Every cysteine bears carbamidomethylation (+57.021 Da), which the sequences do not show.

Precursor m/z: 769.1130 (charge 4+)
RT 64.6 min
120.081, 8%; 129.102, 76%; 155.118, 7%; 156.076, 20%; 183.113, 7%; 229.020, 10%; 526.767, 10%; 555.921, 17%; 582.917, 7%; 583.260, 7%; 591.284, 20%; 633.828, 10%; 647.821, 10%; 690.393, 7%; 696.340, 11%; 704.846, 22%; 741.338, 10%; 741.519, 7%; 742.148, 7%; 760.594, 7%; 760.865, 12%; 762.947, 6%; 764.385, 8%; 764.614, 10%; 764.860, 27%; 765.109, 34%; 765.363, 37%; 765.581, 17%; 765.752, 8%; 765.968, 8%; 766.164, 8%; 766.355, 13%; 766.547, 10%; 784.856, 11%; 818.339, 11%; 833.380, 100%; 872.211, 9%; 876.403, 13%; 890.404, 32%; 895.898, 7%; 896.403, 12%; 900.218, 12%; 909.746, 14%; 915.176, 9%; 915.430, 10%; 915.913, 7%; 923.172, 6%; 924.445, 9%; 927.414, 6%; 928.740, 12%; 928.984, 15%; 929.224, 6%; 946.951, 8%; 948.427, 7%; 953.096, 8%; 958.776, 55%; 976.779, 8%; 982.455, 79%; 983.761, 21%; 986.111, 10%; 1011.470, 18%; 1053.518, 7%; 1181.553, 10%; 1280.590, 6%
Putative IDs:
- KAFTGREFDELNPSAQRDACLNARCF, probability 0.90
Error: -2.1 ppm
Explained intensity: 54%
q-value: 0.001
Protein: Sarcoplasmic/endoplasmic reticulum calcium ATPase 2 (ATP2A2, P16615)
Protein's organism: Homo sapiens
Precursor neutral mass: 3072.423 Da
Order taken from the database: T4-D9, A15-D18, A19-C20, L21-F26
Identified fragments:
120.081, 8% <imm(F)>; 129.102, 76% <?>; 155.118, 7% <?>; 156.076, 20% <?>; 183.113, 7% <b2-NH3>; 229.020, 10% <?>; 526.767, 10% <b9++>; 555.921, 17% <y14+++>; 582.917, 7% <?>; 583.260, 7% <?>; 591.284, 20% <b10++>; 633.828, 10% <?>; 647.821, 10% <b11++>; 690.393, 7% <?>; 696.340, 11% <b12-NH3++>; 704.846, 22% <b12++>; 741.338, 10% <y12++>; 741.519, 7% <?>; 742.148, 7% <?>; 760.594, 7% <?>; 760.865, 12% <?>; 762.947, 6% <?>; 764.385, 8% <?>; 764.614, 10% <precursor-H2O++++>; 764.860, 27% <precursor-NH3++++>; 765.109, 34% <precursor-NH3++++ isotope>; 765.363, 37% <b20+++>; 765.581, 17% <?>; 765.752, 8% <?>; 765.968, 8% <?>; 766.164, 8% <?>; 766.355, 13% <?>; 766.547, 10% <?>; 784.856, 11% <y13++>; 818.339, 11% <?>; 833.380, 100% <y14++>; 872.211, 9% <?>; 876.403, 13% <?>; 890.404, 32% <y15++>; 895.898, 7% <?>; 896.403, 12% <?>; 900.218, 12% <?>; 909.746, 14% <y23+++>; 915.176, 9% <?>; 915.430, 10% <?>; 915.913, 7% <?>; 923.172, 6% <?>; 924.445, 9% <?>; 927.414, 6% <?>; 928.740, 12% <?>; 928.984, 15% <?>; 929.224, 6% <?>; 946.951, 8% <y16++>; 948.427, 7% <?>; 953.096, 8% <?>; 958.776, 55% <y24+++>; 976.779, 8% <?>; 982.455, 79% <y25+++>; 983.761, 21% <?>; 986.111, 10% <?>; 1011.470, 18% <y8>; 1053.518, 7% <?>; 1181.553, 10% <b10>; 1280.590, 6% <?>

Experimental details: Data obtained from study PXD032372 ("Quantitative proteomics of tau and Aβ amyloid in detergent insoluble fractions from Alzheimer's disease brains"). The sample comes from Homo sapiens. 1% sarkosyl extraction of frontal cortex, 100,000g pellet, trypsin or Lys-N digestion, stable isotope labelled standards, label-free LC-MS/MS on Orbitrap. The sample: material: frontal cortex; clinical group: Alzheimer's disease. The proteins had been digested by Lys-N. Instrument and fragmentation method: Orbitrap Eclipse, HCD.